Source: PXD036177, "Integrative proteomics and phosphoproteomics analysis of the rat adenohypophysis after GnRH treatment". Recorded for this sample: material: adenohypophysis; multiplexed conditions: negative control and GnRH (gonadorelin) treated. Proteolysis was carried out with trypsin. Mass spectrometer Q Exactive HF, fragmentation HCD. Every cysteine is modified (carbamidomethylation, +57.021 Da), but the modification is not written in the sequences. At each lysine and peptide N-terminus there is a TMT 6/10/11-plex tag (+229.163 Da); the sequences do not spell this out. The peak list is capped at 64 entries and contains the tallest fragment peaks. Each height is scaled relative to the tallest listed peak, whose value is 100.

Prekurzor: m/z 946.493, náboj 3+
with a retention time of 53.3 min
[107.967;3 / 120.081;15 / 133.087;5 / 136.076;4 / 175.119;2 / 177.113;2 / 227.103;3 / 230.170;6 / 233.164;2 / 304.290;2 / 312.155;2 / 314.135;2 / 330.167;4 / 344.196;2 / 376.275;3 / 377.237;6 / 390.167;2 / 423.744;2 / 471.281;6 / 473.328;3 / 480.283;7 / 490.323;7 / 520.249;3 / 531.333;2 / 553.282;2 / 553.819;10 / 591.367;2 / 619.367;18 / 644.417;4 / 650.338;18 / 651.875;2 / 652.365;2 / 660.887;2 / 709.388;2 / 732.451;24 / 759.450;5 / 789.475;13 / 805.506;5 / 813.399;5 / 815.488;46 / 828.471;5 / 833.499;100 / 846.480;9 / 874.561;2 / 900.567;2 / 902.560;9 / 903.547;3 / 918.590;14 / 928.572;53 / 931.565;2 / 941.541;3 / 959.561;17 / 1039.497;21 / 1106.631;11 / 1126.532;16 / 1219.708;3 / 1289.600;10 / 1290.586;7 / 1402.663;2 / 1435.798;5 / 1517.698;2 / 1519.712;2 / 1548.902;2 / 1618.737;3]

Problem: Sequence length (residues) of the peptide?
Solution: Residues: 23.

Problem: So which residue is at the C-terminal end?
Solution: Arginine, symbol R.

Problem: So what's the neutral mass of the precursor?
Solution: 2836.457 Da; that is (m/z − 1.00728) times 3.

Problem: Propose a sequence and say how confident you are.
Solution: {"STLIN(deam)SLFLTDLYSPEYPGPSHR": "firm, 99%"}

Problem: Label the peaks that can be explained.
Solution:
- 120.081: F immonium
- 136.076: Y immonium
- 175.119: y1
- 230.170: whole tag
- 312.155: int. LTD-H2O
- 314.135: int. SPE
- 330.167: int. LTD
- 390.167: int. PEY
- 520.249: y9^2
- 531.333: b3
- 553.282: y5
- 644.417: b4
- 650.338: y6
- 759.450: b5
- 813.399: y7
- 828.471: b6-H2O
- 846.480: b6
- 931.565: a7
- 941.541: b7-H2O
- 959.561: b7
- 1039.497: y9
- 1106.631: b8
- 1126.532: y10
- 1219.708: b9
- 1289.600: y11
- 1402.663: y12
- 1435.798: b11
- 1517.698: y13
- 1548.902: b12
- 1618.737: y14

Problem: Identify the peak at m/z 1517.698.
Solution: That peak, m/z 1517.698, is y13: the last 13 residues (DLYSPEYPGPSHR), charge 1+.

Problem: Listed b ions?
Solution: b3, b4, b5, b6, b7, b8, b9, b11 and b12.

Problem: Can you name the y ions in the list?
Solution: y1, y5, y6, y7, y9, y10, y11, y12, y13 and y14.

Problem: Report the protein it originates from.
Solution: Septin-7 (Septin7, Q9WVC0), residues 63 to 85; number of other genes with the same peptide: 1.